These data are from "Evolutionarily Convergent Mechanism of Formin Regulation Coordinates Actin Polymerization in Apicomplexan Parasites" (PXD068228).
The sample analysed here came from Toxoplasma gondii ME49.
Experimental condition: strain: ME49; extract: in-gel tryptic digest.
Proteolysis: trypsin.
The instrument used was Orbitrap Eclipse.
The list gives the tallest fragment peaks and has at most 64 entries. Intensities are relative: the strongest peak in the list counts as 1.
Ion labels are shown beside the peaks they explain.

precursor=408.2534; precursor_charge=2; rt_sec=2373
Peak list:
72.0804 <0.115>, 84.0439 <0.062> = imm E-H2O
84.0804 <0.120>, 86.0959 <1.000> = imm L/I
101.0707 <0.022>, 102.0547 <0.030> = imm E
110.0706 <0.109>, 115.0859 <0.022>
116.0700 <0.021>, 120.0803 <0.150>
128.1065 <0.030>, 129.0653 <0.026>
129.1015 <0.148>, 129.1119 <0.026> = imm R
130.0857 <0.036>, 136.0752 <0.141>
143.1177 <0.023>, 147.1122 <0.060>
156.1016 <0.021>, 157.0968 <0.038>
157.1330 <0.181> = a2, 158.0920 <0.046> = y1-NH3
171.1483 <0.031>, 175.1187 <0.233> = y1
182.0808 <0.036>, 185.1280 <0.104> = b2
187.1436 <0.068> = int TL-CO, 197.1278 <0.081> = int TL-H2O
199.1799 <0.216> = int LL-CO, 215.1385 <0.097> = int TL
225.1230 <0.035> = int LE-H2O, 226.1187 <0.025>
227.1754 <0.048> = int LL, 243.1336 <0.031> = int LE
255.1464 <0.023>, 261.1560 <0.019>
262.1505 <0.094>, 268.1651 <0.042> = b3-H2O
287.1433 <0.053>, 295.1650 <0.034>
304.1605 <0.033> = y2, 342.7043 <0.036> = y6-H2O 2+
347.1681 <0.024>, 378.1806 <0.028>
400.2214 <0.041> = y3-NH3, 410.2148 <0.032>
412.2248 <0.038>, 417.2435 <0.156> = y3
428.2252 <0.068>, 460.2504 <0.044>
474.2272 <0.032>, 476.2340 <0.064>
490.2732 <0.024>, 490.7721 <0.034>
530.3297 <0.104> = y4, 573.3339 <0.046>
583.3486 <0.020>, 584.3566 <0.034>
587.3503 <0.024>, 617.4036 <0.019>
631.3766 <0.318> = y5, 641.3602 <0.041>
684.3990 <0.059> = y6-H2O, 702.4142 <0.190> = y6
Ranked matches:
1) LATLLER - 0.95
Modifications: none
Theoretical neutral mass: 814.4913 Da
Intensity explained: 62%
Bond coverage: 6 of 6
Stretches of unproven order: none